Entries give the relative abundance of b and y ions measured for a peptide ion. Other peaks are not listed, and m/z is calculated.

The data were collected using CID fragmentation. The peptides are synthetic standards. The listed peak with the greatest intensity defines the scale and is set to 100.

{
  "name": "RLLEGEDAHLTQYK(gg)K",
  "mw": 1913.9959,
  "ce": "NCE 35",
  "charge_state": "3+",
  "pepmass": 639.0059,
  "peaks": {"383.277": [2, "b3"], "389.251": [9, "y2"], "391.214": [1, "y5 2+"], "407.209": [3, "b7 2+"], "442.727": [2, "b8 2+"], "511.257": [100, "b9 2+"], "512.319": [10, "b4"], "516.285": [23, "y7 2+"], "551.804": [73, "y8 2+"], "552.314": [60, "y3"], "567.799": [41, "b10 2+"], "569.341": [7, "b5"], "609.317": [17, "y9 2+"], "618.323": [23, "b11 2+"], "673.839": [13, "y10 2+"], "680.373": [12, "y4"], "682.352": [13, "b12 2+"], "698.383": [10, "b6"], "702.349": [6, "y11 2+"], "763.884": [15, "b13 2+"], "781.420": [67, "y5"], "813.410": [89, "b7"], "823.413": [2, "y13 2+"], "879.955": [4, "y14 2+"], "884.447": [55, "b8"], "894.504": [51, "y6"], "1021.506": [5, "b9"], "1031.563": [2, "y7"], "1134.590": [2, "b10"]}
}

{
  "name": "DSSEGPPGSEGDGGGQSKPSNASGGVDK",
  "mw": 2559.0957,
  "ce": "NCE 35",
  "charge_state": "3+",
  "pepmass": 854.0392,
  "peaks": {"419.141": [5, "b4"], "466.228": [2, "y10 2+"], "475.251": [2, "y5"], "476.162": [4, "b5"], "562.283": [1, "y6"], "573.791": [3, "y12 2+"], "666.331": [2, "y14 2+"], "694.842": [2, "y15 2+"], "723.353": [9, "y16 2+"], "727.289": [2, "b8"], "780.866": [17, "y17 2+"], "809.377": [12, "y18 2+"], "814.321": [3, "b9"], "815.335": [8, "b18 2+"], "834.395": [2, "y9"], "873.898": [7, "y19 2+"], "917.414": [7, "y20 2+"], "931.448": [12, "y10"], "943.364": [3, "b10"], "945.925": [4, "y21 2+"], "994.451": [22, "y22 2+"], "1043.433": [90, "b23 2+"], "1071.944": [100, "b24 2+"], "1115.412": [3, "b12"], "1136.010": [12, "y25 2+"], "1179.526": [3, "y26 2+"], "1207.502": [2, "b27 2+"]}
}

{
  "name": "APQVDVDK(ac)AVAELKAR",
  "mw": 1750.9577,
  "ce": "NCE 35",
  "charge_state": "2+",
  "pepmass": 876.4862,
  "peaks": {"246.156": [2, "y2"], "297.156": [5, "b3"], "374.251": [13, "y3"], "396.224": [12, "b4"], "448.230": [2, "b8 2+"], "483.748": [2, "b9 2+"], "487.335": [33, "y4"], "511.251": [24, "b5"], "514.317": [3, "y9 2+"], "571.830": [2, "y10 2+"], "610.320": [14, "b6"], "616.378": [32, "y5"], "621.364": [9, "y11 2+"], "678.878": [13, "y12 2+"], "687.415": [86, "y6"], "689.864": [4, "b13 2+"], "725.346": [38, "b7"], "728.412": [23, "y13 2+"], "753.912": [1, "b14 2+"], "786.483": [51, "y7"], "789.430": [3, "b15 2+"], "792.441": [44, "y14 2+"], "840.968": [85, "y15 2+"], "857.520": [66, "y8"], "895.452": [11, "b8"], "966.489": [16, "b9"], "1027.626": [100, "y9"], "1065.557": [24, "b10"], "1136.595": [10, "b11"], "1142.653": [94, "y10"], "1241.721": [65, "y11"], "1265.637": [15, "b12"], "1356.748": [91, "y12"], "1378.721": [10, "b13"], "1455.817": [34, "y13"], "1506.816": [6, "b14"], "1577.853": [9, "b15"], "1583.875": [11, "y14"]}
}

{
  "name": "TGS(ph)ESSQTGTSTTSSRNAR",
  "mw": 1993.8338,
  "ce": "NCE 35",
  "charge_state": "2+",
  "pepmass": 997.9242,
  "peaks": {"360.199": [4, "y3"], "516.300": [3, "y4"], "540.773": [1, "y10 2+"], "569.284": [4, "y11 2+"], "603.332": [3, "y5"], "619.808": [12, "y12 2+"], "683.837": [18, "y13 2+"], "690.364": [6, "y6"], "727.353": [33, "y14 2+"], "757.240": [1, "b7"], "770.869": [92, "y15 2+"], "791.412": [6, "y7"], "818.328": [3, "b16 2+"], "835.390": [100, "y16 2+"], "875.350": [2, "b17 2+"], "892.460": [6, "y8"], "910.868": [4, "b18 2+"], "918.890": [70, "y17 2+"], "979.492": [3, "y9"], "1080.539": [3, "y10"], "1103.389": [2, "b11"], "1137.561": [12, "y11"], "1238.608": [8, "y12"], "1366.667": [1, "y13"], "1635.649": [3, "b16"], "1749.692": [2, "b17"], "1820.729": [2, "b18"]}
}

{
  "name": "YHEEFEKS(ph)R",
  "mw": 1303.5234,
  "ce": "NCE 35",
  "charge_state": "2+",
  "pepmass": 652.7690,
  "peaks": {"300.131": [4, "y4 2+"], "301.130": [100, "b2"], "342.117": [4, "y2"], "353.645": [5, "b5 2+"], "373.665": [1, "y5 2+"], "418.167": [6, "b6 2+"], "430.172": [43, "b3"], "438.187": [5, "y6 2+"], "470.212": [16, "y3"], "502.708": [6, "y7 2+"], "559.215": [58, "b4"], "571.237": [57, "y8 2+"], "599.255": [12, "y4"], "706.283": [22, "b5"], "746.323": [20, "y5"], "835.326": [39, "b6"], "875.366": [13, "y6"], "963.421": [96, "b7"], "1004.408": [31, "y7"], "1130.419": [4, "b8"]}
}

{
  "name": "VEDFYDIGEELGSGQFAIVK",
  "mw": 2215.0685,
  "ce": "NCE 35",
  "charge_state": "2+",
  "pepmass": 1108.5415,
  "peaks": {"344.145": [2, "b3"], "359.265": [3, "y3"], "430.302": [5, "y4"], "491.214": [3, "b4"], "510.298": [1, "y10 2+"], "577.371": [8, "y5"], "639.340": [2, "y12 2+"], "654.277": [8, "b5"], "705.429": [4, "y6"], "724.393": [3, "y14 2+"], "762.451": [18, "y7"], "769.304": [11, "b6"], "849.483": [25, "y8"], "863.438": [6, "y16 2+"], "882.388": [32, "b7"], "906.504": [91, "y9"], "936.973": [4, "y17 2+"], "939.409": [9, "b8"], "994.486": [2, "y18 2+"], "1019.588": [33, "y10"], "1059.007": [4, "y19 2+"], "1068.452": [21, "b9"], "1148.631": [28, "y11"], "1197.495": [20, "b10"], "1277.674": [14, "y12"], "1310.579": [32, "b11"], "1334.695": [100, "y13"], "1367.600": [10, "b12"], "1447.779": [20, "y14"], "1454.632": [7, "b13"], "1511.654": [2, "b14"], "1562.806": [25, "y15"], "1639.712": [4, "b15"], "1725.869": [4, "y16"], "1786.781": [4, "b16"], "1857.818": [6, "b17"], "1970.902": [11, "b18"]}
}

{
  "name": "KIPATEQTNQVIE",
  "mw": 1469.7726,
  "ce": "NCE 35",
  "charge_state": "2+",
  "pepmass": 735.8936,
  "peaks": {"242.186": [4, "b2"], "261.145": [11, "y2"], "360.213": [2, "y3"], "410.276": [4, "b4"], "488.271": [1, "y4"], "511.324": [3, "b5"], "556.291": [9, "b10 2+"], "602.314": [2, "y5"], "605.825": [42, "b11 2+"], "640.366": [10, "b6"], "662.367": [100, "b12 2+"], "703.362": [4, "y6"], "768.425": [5, "b7"], "831.421": [5, "y7"], "869.473": [4, "b8"], "960.463": [3, "y8"], "983.516": [6, "b9"], "1061.511": [3, "y9"], "1111.574": [9, "b10"], "1210.643": [39, "b11"], "1229.601": [41, "y11"]}
}

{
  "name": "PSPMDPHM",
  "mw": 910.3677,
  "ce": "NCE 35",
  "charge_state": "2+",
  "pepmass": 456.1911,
  "peaks": {"185.092": [11, "b2"], "282.145": [4, "b3"], "287.117": [1, "y2"], "364.149": [23, "y6 2+"], "381.666": [14, "b7 2+"], "384.170": [100, "y3"], "407.665": [4, "y7 2+"], "413.185": [1, "b4"], "528.212": [95, "b5"], "727.290": [30, "y6"], "814.322": [2, "y7"]}
}